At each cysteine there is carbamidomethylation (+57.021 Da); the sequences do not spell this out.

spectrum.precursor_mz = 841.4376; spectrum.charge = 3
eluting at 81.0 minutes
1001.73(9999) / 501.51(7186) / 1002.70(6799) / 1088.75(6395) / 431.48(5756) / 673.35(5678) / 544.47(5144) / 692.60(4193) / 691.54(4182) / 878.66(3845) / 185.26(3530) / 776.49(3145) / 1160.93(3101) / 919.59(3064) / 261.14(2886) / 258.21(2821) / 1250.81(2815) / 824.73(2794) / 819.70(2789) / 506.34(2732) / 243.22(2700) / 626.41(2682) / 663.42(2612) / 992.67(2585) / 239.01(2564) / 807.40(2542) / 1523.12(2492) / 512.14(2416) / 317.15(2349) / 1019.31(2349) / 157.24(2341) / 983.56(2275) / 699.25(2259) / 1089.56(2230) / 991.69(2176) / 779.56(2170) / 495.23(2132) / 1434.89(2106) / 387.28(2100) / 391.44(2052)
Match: GLGAEYRPGTFTLASPQLQSVSSR
Confidence: good, 90%
PTMs: none
Theoretical neutral mass: 2521.2925 Da
Matched intensity: 30%
Bond coverage: 6 of 23
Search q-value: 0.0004
Protein's organism: Deinococcus radiodurans
Stretches of unproven order: G1-E5, Y6-T12, L13-A14, P16-Q17, Q19-R24
Peak annotations: {"y(9)+": 1001.73, "y(9)++": 501.51, "y(10)+": 1088.75, "y(7)+": 776.49, "b(12)+": 1250.81, "y(6)+": 663.42, "y(1)-H2O+": 157.24, "y(19)+++": 699.25, "y(10)+ M+1": 1089.56, "b(14)+": 1434.89}

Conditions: Taxon: Deinococcus radiodurans R1 = ATCC 13939 = DSM 20539. Sample details: strain: R1 (ATCC 13939); material: whole-cell lysate; genotype: wild type; treatment: 8-oxoG-modified RNA bait; medium: TGY; time: harvested at OD600 0.8; extract: RNA affinity pull-down eluate. The proteins underwent trypsin digestion. Fragmentation used: HCD. Fragment tolerance: 0.5 m/z.